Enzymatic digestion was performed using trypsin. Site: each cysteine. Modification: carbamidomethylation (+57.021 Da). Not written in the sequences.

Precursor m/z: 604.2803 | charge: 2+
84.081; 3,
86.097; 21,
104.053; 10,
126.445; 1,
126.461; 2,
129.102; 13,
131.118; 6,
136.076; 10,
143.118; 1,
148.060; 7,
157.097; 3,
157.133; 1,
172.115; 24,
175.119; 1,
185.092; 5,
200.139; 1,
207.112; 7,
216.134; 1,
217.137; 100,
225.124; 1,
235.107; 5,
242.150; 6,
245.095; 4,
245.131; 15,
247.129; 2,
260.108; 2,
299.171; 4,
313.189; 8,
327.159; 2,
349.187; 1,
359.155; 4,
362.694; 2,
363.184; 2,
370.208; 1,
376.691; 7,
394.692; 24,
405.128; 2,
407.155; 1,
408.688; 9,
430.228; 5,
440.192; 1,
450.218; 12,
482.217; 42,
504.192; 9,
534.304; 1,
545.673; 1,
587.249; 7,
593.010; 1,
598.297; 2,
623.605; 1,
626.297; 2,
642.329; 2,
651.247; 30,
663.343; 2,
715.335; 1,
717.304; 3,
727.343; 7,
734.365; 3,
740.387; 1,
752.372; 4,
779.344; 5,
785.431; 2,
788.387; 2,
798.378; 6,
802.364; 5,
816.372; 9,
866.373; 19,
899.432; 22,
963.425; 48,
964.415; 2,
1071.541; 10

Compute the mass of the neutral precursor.
The neutral mass is 1206.546 Da, from (m/z − 1.00728) × 2.

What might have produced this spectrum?
MIPSKPM(ox)CVE
Estimated confidence: 0.98

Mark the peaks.
84.081 imm K-NH3; 86.097 imm L/I; 104.053 imm M; 148.060 y1; 157.097 PS-CO internal; 185.092 PS internal; 216.134 SK internal; 217.137 a2; 245.095 PM(ox) internal; 245.131 b2; 247.129 y2; 260.108 CV internal; 313.189 PSK internal; 405.128 PM(ox)C internal; 407.155 y3; 450.218 y8-CH4SO^2; 482.217 y8^2; 504.192 PM(ox)CV internal; 587.249 y5-CH4SO; 651.247 y5; 717.304 PSKPM(ox)C internal; 779.344 y6; 866.373 y7; 899.432 y8-CH4SO; 963.425 y8

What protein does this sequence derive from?
Elongation factor 1-alpha (TEF, Q09069), residues 403 to 412.